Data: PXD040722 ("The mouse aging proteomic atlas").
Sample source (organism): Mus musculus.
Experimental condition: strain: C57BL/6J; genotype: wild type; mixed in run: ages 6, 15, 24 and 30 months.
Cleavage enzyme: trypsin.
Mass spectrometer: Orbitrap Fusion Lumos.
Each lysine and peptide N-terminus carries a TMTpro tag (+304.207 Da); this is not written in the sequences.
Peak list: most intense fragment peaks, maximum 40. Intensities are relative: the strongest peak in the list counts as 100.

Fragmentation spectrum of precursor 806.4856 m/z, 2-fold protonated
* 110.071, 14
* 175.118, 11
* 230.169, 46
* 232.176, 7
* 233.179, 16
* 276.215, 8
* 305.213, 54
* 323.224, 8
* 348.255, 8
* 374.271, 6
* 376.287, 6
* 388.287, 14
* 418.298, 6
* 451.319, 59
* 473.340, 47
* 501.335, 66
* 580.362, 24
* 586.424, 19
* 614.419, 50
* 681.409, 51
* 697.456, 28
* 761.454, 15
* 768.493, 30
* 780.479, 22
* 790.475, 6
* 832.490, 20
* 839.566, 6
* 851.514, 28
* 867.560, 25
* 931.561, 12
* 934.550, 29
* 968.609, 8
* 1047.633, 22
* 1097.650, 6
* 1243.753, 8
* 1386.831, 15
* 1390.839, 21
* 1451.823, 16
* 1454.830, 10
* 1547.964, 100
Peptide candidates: {"PVLM[Oxidation]AVTEK": "almost certain"}
Modifications: oxidation on M4; Chemical formula: C60[13C]14H128N12[15N]4O20S; Mass error: +0.2 ppm; Matched intensity: 66%; Bond coverage: 7 of 8; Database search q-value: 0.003; Protein match: Beta-2-syntrophin (Sntb2, Q61235); Position in protein: 327-335; Residues whose order the peaks leave open: P1-V2
Interpreted peaks:
- tag ion, 305.213
- a1+, 374.271
- y1+, 451.319
- a2+, 473.340
- b2+, 501.335
- y2+, 580.362
- a3+, 586.424
- b3+, 614.419
- y3+, 681.409
- b4-CH4SO+, 697.456
- b4+, 761.454
- b5-CH4SO+, 768.493
- y4+, 780.479
- b5+, 832.490
- y5+, 851.514
- b6-CH4SO+, 867.560
- b6+, 931.561
- y6-CH4SO+, 934.550
- b7-CH4SO+, 968.609
- y7-CH4SO+, 1047.633
- b8-CH4SO+, 1097.650